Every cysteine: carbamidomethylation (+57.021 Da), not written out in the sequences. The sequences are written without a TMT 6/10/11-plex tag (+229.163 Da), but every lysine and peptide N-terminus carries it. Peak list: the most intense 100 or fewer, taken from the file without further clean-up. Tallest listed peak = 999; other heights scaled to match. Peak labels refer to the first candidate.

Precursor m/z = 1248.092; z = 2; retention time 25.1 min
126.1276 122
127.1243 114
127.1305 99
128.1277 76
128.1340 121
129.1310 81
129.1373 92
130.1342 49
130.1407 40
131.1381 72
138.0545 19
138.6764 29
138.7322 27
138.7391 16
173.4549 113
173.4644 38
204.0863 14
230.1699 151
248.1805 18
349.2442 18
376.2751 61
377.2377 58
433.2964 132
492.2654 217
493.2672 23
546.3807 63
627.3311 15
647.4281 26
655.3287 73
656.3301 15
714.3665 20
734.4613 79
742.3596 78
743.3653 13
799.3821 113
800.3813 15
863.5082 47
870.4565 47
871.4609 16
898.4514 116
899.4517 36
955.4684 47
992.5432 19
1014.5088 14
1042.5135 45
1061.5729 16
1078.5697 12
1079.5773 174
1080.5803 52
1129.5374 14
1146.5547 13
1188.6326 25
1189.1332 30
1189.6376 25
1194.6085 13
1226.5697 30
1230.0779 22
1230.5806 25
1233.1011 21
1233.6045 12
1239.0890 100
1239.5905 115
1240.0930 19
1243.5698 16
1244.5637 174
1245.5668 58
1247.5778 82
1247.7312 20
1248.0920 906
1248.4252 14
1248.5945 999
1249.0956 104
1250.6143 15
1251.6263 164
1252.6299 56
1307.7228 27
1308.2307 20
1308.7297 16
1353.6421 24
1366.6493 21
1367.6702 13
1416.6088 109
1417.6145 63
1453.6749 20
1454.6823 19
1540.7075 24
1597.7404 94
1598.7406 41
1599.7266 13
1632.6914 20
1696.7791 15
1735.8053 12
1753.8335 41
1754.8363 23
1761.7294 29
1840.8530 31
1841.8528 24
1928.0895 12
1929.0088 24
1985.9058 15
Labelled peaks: 126.13 is tag reporter, 127.12 is tag reporter, 127.13 is tag reporter, 128.13 is tag reporter, 128.13 is tag reporter, 129.13 is tag reporter, 129.14 is tag reporter, 130.13 is tag reporter, 130.14 is tag reporter, 131.14 is tag reporter, 230.17 is whole tag, 349.24 is a1+, 376.28 is y1+, 377.24 is b1+, 433.30 is y2+, 492.27 is b2+, 493.27 is b2+ M+1, 546.38 is y3+, 627.33 is a3+, 647.43 is y4+, 655.33 is b3+, 656.33 is b3+ M+1, 714.37 is a4+, 734.46 is y5+, 742.36 is b4+, 743.37 is b4+ M+1, 799.38 is b5+, 800.38 is b5+ M+1, 863.51 is y6+, 870.46 is a6+, 871.46 is a6+ M+1, 898.45 is b6+, 899.45 is b6+ M+1, 955.47 is b7+, 992.54 is y7+, 1014.51 is a8+, 1042.51 is b8+, 1061.57 is y8-H2O+, 1079.58 is y8+, 1080.58 is y8+ M+1, 1129.54 is b9+, 1194.61 is y9+, 1239.09 is p-H2O++, 1239.59 is p-H2O++ M+1, 1240.09 is p-H2O++ M+2, 1244.56 is b10+, 1245.57 is b10+ M+1, 1248.09 is p++, 1248.59 is p++ M+1, 1249.10 is p++ M+2, 1251.63 is y10+, 1252.63 is y10+ M+1, 1366.65 is y11+, 1416.61 is b12+, 1417.61 is b12+ M+1, 1453.67 is y12+, 1454.68 is y12+ M+1, 1540.71 is y13+, 1597.74 is y14+, 1598.74 is y14+ M+1, 1632.69 is b14+, 1735.81 is y16-H2O+, 1753.83 is y16+, 1754.84 is y16+ M+1, 1761.73 is b15+, 1840.85 is y17+, 1841.85 is y17+ M+1, 1985.91 is y18-H2O+
Sequence: FDYSGVGSSDGN(deam)SEESTLGK
Est. probability: 0.99
Other candidates: none close
Modified residues: deamidation on N12
Explained intensity: 88%
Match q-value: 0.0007
From protein: Palmitoyl-protein thioesterase ABHD10, mitochondrial (ABHD10, Q9NUJ1)
Taxon: Homo sapiens
Measured neutral mass: 2494.169 Da
Order not fixed by the main ion series: none

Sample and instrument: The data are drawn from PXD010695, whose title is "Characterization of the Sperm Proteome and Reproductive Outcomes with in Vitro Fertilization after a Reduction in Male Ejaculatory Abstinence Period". In terms of species, the sample is from Homo sapiens. Recorded for this sample: material: sperm from semen; clinical group: normal. Digested with trypsin. Mass spectrometer: Orbitrap Fusion. Fragmentation method: HCD.